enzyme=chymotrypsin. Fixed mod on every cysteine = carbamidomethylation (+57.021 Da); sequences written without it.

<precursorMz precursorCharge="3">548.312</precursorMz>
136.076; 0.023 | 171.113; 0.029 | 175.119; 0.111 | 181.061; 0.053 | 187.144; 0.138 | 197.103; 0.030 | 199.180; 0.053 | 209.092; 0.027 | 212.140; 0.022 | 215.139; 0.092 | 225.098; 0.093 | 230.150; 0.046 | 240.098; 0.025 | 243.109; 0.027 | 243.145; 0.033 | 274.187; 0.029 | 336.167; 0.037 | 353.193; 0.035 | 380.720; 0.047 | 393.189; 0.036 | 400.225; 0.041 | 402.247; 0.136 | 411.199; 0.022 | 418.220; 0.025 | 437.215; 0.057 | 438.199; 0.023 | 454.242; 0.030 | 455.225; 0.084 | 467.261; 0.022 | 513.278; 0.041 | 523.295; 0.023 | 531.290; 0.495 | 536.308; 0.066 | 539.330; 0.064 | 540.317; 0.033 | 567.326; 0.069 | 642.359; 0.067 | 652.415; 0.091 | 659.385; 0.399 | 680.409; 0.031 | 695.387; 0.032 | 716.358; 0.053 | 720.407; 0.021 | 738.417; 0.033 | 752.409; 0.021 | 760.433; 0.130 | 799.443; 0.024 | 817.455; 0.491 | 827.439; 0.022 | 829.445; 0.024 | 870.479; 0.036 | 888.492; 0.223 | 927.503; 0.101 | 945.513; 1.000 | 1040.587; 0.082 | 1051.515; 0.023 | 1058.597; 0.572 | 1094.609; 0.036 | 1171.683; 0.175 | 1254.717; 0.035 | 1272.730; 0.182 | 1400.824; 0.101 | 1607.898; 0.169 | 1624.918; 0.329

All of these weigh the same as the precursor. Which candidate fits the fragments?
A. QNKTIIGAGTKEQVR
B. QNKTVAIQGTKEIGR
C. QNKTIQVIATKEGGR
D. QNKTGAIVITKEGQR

Final answer: A, QNKTIIGAGTKEQVR. The counts of b and y ions that match are 15 for A, 9 for B, 6 for C and 6 for D.

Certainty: 99%
Assignments: internal-IG 171.113, y1+ 175.119, internal-TI-CO 187.144, internal-KT-H2O 212.140, internal-TI 215.139, b2-H2O+ 225.098, internal-KT 230.150, b2+ 243.109, internal-NK 243.145, y2+ 274.187, b3-H2O+ 353.193, y6++ 380.720, y7-H2O++ 400.225, y3+ 402.247, b4-H2O+ 454.242, b4-NH3+ 455.225, y4-H2O+ 513.278, y4+ 531.290, b5-H2O+ 567.326, y5-NH3+ 642.359, y5+ 659.385, b6-H2O+ 680.409, b7-NH3+ 738.417, y6+ 760.433, y7-H2O+ 799.443, y7+ 817.455, y8-H2O+ 870.479, y8+ 888.492, y9-H2O+ 927.503, y9+ 945.513, y10-H2O+ 1040.587, y10+ 1058.597, y11+ 1171.683, y12-H2O+ 1254.717, y12+ 1272.730, y13+ 1400.824